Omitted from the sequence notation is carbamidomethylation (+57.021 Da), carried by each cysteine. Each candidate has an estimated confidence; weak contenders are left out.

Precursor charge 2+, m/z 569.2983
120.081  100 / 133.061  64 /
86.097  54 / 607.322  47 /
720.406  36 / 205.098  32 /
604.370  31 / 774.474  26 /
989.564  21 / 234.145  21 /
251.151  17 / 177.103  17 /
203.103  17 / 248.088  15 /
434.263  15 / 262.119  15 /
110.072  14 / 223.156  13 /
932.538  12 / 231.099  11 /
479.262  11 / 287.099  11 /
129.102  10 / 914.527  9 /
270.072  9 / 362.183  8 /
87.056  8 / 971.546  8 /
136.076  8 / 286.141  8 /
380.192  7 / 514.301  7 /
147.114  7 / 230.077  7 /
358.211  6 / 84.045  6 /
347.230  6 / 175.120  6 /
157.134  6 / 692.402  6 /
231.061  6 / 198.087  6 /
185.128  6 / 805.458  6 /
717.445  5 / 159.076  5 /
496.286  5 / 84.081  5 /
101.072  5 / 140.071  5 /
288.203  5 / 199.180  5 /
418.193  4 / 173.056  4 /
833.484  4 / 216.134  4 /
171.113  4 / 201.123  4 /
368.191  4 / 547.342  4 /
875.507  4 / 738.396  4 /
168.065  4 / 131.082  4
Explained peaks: 133.061 -> y1+ +N, 248.088 -> y2+ +D, 418.193 -> y4+ +LG, 251.151 -> b2+ +HI, 380.192 -> b3+ +E, 479.262 -> b4+ +V, 607.322 -> b5+ +Q, 720.406 -> b6+ +L, 833.484 -> b7+ +L, 230.077 -> y2-H2O+, 231.061 -> y2-NH3+, 287.099 -> y3-H2O+, 362.183 -> b3-H2O+, 223.156 -> a2+, 286.141 -> int(LGD), 84.045 -> immonium E-H2O, 86.097 -> immonium L/I, 87.056 -> immonium N, 101.072 -> immonium Q, 110.072 -> immonium H
Top candidate: HIEVQLLGDN (confident, 99%)
Modified residues: none
Molecular formula: C49H80N14O17
Matched intensity: 41%
Bonds covered: 8 of 9
Termini: one end was not made by the enzyme
Residues the ladder does not order: H1-I2

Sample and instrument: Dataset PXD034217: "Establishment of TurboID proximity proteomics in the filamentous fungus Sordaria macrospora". Sample origin: Sordaria macrospora. Sample details: material: mycelium; medium: Sordaria Westergaard's medium with 50 nM biotin and 40 mg/L arginine; time: 4 days growth; treatment: biotin boost 10 µM, 30 min; extract: biotin affinity purification (Strep-Tactin). The proteins were cleaved with trypsin. Acquisition instrument: Q Exactive HF. The software merged each recognised isotope cluster into one peak at charge 1.